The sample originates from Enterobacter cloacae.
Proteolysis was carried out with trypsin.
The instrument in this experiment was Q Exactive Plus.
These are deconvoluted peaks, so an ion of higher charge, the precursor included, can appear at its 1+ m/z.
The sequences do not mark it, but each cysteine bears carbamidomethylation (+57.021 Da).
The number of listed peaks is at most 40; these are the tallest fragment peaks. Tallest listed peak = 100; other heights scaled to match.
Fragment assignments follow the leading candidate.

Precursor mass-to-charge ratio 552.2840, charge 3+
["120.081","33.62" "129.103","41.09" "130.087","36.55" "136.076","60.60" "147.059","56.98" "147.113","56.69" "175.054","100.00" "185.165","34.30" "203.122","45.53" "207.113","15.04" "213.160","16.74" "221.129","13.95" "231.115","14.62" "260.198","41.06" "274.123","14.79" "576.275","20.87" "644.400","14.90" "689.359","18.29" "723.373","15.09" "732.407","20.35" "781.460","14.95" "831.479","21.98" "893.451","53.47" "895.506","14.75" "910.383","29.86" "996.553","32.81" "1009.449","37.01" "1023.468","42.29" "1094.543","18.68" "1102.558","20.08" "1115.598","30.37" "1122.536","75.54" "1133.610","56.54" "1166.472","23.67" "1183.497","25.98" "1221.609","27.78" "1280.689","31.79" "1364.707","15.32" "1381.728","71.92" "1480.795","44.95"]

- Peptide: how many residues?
  It contains 14 residues.

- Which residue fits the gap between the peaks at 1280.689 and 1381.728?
  Gap of 101.039 observed, consistent with residue mass 101.048 for threonine (T).

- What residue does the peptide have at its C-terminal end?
  Lysine (K)

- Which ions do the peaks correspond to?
  y1: 147.11
y2: 260.20
y6: 644.40
y7: 781.46
y8: 895.51
y9: 996.55
y10: 1133.61
y11: 1280.69
y12: 1381.73
y13: 1480.80
b1: 175.05
b2: 274.12
b10: 1183.50
y1-H2O: 129.10
y1-NH3: 130.09
y10-H2O: 1115.60
y12-NH3: 1364.71
b10-NH3: 1166.47
a1: 147.06
int. IV-CO: 185.17
int. IV: 213.16
immonium F: 120.08

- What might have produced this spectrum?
  [+43.0058]-MVTFHTNHGDIVIK
Confidence: probable, 90%
Not ruled out: none

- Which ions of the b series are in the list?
  b1, b2 and b10.

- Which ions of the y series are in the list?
  y1, y2, y6, y7, y8, y9, y10, y11, y12 and y13.

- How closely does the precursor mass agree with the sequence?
  m/z (calc) = 552.2838; error = +0.3 ppm.